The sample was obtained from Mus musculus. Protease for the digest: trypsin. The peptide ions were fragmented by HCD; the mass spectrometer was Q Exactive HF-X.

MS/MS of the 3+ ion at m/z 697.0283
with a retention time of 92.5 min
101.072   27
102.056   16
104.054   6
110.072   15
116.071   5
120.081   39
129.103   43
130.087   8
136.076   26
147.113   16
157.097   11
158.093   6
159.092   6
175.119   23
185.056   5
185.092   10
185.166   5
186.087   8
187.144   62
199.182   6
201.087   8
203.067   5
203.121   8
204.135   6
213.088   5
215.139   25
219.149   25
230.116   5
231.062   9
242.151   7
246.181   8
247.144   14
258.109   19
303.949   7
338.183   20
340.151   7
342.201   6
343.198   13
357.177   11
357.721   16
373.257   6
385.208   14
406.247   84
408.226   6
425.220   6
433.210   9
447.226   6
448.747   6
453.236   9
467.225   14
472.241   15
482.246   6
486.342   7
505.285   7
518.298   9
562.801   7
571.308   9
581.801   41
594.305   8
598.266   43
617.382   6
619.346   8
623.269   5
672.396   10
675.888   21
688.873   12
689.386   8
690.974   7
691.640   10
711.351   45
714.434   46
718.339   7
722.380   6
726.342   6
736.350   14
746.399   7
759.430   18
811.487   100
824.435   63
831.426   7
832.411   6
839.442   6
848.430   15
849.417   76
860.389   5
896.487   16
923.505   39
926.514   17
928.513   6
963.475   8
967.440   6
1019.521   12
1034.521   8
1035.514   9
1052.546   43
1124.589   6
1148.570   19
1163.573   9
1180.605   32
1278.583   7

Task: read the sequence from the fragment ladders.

Neutral mass 2088.063 Da (precursor m/z 697.0283, 3+).

Reading from the C-terminal end, the y series starts at water plus a proton (19.018):
y1 175.119: +156.101 = R
y3 373.257: +198.138 = perhaps V + V
y4 486.342: +113.085 = L/I
y5 617.382: +131.040 = M
y6 714.434: +97.052 = P
y7 811.487: +97.053 = P
y8 926.514: +115.027 = D
Last y ion to MH+: 1162.56 = a gap of unknown composition

b series, read from the N-terminus, starting from a proton (1.007):
b2 231.062: +230.055 = perhaps D + D
b 623.269: +392.207 = a gap of unknown composition
b 736.350: +113.081 = L/I
b 963.475: +227.125 = a gap that may be A + R, or L/I + N, or Q + V (this step gives no order)
b 1034.521: +71.046 = A
b 1163.573: +129.052 = E
b 1278.583: +115.010 = D

That gives <230.055><392.207>L<227.125>AEDPPML<198.138>R; these steps do not settle the rest. Each L may be isoleucine.

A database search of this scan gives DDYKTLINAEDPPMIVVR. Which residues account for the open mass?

Gap 230.055 -> DD (230.054)
Gap 392.207 -> YKT (392.206)
Gap 227.125 -> IN (227.127)
Gap 198.138 -> VV (198.137)
Calculated mass 2088.056 Da; observed 2088.063 Da.

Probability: 0.99
Peak assignments: immonium E = 102.056, immonium M = 104.054, immonium Y = 136.076, y1-NH3 = 158.093, y1 = 175.119, a2 = 203.067, b2 = 231.062, y6++ = 357.721, y3 = 373.257, y7++ = 406.247, b7++ = 425.220, b8++ = 482.246, y4 = 486.342, y5 = 617.382, b5 = 623.269, y6 = 714.434, b6-H2O = 718.339, b6 = 736.350, y7 = 811.487, b7-H2O = 831.426, b7-NH3 = 832.411, y8 = 926.514, b8 = 963.475, b9 = 1034.521, b10 = 1163.573, b11 = 1278.583
Another precursor seems to contribute: TLQEVLIMEYR, charge 2, m/z 697.87; its peaks: b2 = 215.139, y2 = 338.183, b3 = 343.198, y3 = 467.225, b4 = 472.241, b5 = 571.308, y4 = 598.266, y5 = 711.351, y6 = 824.435, y7 = 923.505, b8 = 928.513, y8 = 1052.546, y9 = 1180.605